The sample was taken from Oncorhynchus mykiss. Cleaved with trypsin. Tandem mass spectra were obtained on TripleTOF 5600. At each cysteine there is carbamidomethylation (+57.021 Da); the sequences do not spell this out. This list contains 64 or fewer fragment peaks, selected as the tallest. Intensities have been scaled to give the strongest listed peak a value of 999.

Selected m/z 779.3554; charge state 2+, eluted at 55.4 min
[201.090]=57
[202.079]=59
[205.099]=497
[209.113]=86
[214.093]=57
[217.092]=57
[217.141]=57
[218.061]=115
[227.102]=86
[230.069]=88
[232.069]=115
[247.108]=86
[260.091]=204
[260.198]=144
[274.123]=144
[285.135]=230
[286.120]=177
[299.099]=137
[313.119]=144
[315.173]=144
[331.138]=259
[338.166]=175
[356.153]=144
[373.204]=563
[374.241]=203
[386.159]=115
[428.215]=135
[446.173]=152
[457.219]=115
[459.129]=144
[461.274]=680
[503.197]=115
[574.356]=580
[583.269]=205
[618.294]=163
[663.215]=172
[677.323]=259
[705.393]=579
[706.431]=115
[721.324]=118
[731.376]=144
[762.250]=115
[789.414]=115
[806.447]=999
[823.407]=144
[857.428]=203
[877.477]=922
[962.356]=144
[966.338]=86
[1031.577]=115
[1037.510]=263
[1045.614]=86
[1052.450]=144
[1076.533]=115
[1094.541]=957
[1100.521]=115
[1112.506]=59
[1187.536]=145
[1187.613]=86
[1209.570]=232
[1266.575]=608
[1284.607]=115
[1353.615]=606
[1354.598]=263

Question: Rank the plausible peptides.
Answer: {"GFSGDGCATMLSNLK": 0.99}

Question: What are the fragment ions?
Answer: y7 806.45; y10 1094.54; y8 877.48; y4 461.27; y12 1266.58; y13 1353.62; y5 574.36; y6 705.39; b2 205.10; y9 1037.51; b4-H2O 331.14; y13^2+ 677.32; y11 1209.57; y3 374.24; b7-H2O 663.22; b5-H2O 446.17; y2 260.20; b3-H2O 274.12; internal GC 218.06; b6-H2O 503.20; y7-NH3 789.41; y10-H2O 1076.53; b10-H2O 966.34

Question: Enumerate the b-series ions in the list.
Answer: b2.

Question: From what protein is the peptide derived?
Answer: Fatty-acid amide hydrolase 1 (LOC110524068, A0A8K9WQ68), residues 396 to 410; it is shared, with other genes numbering 1.

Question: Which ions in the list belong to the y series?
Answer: y2, y3, y4, y5, y6, y7, y8, y9, y10, y11, y12 and y13.

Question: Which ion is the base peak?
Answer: m/z 806.447 = y7; the last 7 residues (TMLSNLK), charge 1+.